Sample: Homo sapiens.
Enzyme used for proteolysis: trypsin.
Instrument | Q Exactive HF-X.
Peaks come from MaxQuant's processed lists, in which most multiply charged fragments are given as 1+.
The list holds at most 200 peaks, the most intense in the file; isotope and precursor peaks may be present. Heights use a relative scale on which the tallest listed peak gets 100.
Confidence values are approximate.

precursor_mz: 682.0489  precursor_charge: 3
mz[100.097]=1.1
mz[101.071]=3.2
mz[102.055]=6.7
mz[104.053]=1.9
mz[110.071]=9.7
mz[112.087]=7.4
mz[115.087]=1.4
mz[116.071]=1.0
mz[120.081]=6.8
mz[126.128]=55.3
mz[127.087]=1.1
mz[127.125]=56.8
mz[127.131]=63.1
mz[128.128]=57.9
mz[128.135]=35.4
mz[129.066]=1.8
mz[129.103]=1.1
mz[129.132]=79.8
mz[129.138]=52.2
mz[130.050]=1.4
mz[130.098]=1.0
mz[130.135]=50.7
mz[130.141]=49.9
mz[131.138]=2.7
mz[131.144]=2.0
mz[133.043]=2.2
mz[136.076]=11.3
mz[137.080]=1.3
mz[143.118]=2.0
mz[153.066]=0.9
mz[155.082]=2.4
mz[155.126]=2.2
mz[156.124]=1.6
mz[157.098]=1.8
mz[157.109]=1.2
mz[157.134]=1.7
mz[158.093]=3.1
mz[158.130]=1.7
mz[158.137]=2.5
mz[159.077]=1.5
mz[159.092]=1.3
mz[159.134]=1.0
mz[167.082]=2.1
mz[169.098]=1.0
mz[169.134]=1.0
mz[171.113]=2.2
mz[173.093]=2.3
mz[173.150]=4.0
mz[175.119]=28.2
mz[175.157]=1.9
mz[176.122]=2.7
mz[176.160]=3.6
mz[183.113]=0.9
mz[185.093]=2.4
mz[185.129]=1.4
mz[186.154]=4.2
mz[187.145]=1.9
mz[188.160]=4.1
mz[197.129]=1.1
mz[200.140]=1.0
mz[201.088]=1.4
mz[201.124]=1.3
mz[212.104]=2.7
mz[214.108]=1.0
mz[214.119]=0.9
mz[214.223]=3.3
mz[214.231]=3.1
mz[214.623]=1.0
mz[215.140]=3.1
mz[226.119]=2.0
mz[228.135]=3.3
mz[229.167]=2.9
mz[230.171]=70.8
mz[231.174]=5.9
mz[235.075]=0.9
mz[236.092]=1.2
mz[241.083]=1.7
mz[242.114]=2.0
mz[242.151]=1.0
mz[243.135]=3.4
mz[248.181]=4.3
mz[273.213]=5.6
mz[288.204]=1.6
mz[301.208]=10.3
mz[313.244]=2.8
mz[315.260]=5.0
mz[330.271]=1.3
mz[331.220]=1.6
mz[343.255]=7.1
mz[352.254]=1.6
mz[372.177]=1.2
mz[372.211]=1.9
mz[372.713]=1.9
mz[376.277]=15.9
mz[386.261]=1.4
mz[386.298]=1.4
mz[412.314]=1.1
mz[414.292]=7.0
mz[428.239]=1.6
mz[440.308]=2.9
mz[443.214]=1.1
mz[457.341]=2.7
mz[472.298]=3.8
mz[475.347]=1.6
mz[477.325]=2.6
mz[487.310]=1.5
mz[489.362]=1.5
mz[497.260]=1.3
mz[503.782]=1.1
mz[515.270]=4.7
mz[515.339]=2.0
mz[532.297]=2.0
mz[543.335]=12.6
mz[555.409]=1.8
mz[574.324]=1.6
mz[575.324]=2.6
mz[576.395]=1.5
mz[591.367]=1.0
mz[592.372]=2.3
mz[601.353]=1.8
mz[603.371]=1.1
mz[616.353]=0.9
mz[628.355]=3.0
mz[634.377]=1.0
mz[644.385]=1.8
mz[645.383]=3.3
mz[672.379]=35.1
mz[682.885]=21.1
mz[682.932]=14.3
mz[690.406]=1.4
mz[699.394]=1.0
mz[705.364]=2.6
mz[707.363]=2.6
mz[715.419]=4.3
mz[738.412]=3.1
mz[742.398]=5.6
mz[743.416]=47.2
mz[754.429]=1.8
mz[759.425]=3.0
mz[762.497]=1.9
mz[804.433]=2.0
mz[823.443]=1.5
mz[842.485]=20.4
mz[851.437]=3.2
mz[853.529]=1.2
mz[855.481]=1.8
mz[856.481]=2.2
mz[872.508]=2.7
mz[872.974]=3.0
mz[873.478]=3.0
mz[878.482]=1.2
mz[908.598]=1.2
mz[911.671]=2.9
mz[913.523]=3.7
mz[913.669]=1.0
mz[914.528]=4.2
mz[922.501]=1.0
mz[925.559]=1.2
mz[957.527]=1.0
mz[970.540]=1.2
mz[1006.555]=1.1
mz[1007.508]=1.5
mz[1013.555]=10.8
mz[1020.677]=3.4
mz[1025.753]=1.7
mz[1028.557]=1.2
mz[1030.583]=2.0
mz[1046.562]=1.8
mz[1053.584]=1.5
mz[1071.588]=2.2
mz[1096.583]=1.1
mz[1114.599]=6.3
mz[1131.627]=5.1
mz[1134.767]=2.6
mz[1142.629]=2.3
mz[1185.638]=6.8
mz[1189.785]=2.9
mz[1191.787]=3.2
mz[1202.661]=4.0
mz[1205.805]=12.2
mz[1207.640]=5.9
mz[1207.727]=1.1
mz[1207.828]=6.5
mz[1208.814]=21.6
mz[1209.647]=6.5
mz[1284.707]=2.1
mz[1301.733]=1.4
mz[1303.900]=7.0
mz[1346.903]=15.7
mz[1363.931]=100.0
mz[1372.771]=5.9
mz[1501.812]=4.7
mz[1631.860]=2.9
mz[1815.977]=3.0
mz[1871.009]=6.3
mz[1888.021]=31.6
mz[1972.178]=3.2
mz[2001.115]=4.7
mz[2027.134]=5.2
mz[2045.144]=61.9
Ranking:
1. (+229.16)-ALEEAVATGTLNLSNRR - secure, 99%
Modifications: a TMT 6/10/11-plex tag on the N-terminus; Monoisotopic mass: 2043.1276 Da; Mass error: -1.3 ppm; Intensity explained: 59%; Protein match: Leucine-rich repeat and calponin homology domain-containing protein 4 (LRCH4, O75427)
Labelled peaks: 102.055 (imm E), 112.087 (imm R-NH3), 126.128 (tag reporter), 127.125 (tag reporter), 127.131 (tag reporter), 128.128 (tag reporter), 128.135 (tag reporter), 129.132 (tag reporter), 129.138 (tag reporter), 130.135 (tag reporter), 130.141 (tag reporter), 131.138 (tag reporter), 131.144 (tag reporter), 157.109 (y1-H2O), 158.093 (y1-NH3), 175.119 (y1), 176.122 (y1 13C), 214.623 (y3-NH3^2+), 230.171 (tag ion), 231.174 (tag ion 13C), 242.151 (internal AVA), 273.213 (a1), 301.208 (b1), 331.220 (y2), 372.177 (internal LEE), 386.298 (a2), 414.292 (b2), 428.239 (y3-NH3), 443.214 (internal LEEA), 515.270 (y4-NH3), 515.339 (a3), 532.297 (y4), 543.335 (b3), 628.355 (y5-NH3), 644.385 (a4), 645.383 (y5), 672.379 (b4), 715.419 (a5), 742.398 (y6-NH3), 743.416 (b5), 759.425 (y6), 842.485 (b6), 855.481 (y7-NH3), 872.508 (y7), 913.523 (b7), 914.528 (b7 13C), 1013.555 (y9-NH3), 1030.583 (y9), 1053.584 (b9-H2O), 1071.588 (b9), 1114.599 (y10-NH3), 1131.627 (y10), 1185.638 (y11-NH3), 1202.661 (y11), 1284.707 (y12-NH3), 1301.733 (y12), 1372.771 (y13), 1501.812 (y14)